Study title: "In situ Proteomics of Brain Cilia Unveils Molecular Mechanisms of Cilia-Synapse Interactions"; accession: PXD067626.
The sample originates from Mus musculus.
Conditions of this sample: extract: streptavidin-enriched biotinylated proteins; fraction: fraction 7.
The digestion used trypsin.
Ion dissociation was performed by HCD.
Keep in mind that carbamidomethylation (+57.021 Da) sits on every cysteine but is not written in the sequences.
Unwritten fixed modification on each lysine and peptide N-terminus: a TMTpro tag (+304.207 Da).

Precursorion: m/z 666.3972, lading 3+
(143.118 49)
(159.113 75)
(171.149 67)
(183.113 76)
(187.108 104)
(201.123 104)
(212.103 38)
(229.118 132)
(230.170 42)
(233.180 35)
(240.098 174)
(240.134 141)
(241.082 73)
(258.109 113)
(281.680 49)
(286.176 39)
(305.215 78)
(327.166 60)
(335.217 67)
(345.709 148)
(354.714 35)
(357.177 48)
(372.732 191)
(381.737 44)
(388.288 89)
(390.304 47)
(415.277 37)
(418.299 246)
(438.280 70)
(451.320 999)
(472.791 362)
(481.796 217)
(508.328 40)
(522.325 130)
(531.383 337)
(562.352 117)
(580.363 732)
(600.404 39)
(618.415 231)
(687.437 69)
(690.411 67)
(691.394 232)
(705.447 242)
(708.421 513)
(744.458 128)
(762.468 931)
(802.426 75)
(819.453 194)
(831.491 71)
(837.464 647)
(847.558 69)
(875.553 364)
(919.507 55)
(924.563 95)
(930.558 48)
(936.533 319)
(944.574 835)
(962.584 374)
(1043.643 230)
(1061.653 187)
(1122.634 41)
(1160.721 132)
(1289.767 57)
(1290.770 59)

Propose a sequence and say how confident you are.
LISSGISVVEQEK (99%)

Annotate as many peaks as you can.
451.320: y_1; 762.468: b_5; 944.574: b_7-18; 580.363: y_2; 837.464: y_4; 708.421: y_3; 962.584: b_7; 875.553: b_6; 531.383: b_2; 936.533: y_5; 418.299: b_1; 705.447: b_4; 691.394: y_3-17; 618.415: b_3; 1043.643: b_8-18; 819.453: y_4-18; 1061.653: b_8; 240.098: int(EQ-18); 345.709: y_3-18^2+; 229.118: int(VE); 1160.721: b_9; 744.458: b_5-18; 562.352: y_2-18; 258.109: int(EQ); 187.108: int(SV); 201.123: int(IS); 305.215: intact tag; 183.113: int(IS-18); 159.113: int(SV-28); 687.437: b_4-18; 847.558: a_6; 690.411: y_3-18; 1290.770: b_10 isotope; 1289.767: b_10; 919.507: y_5-17; 281.680: y_2-18^2+; 357.177: int(VEQ); 390.304: a_1; 1122.634: y_7; 286.176: int(SVV); 600.404: b_3-18; 354.714: y_3^2+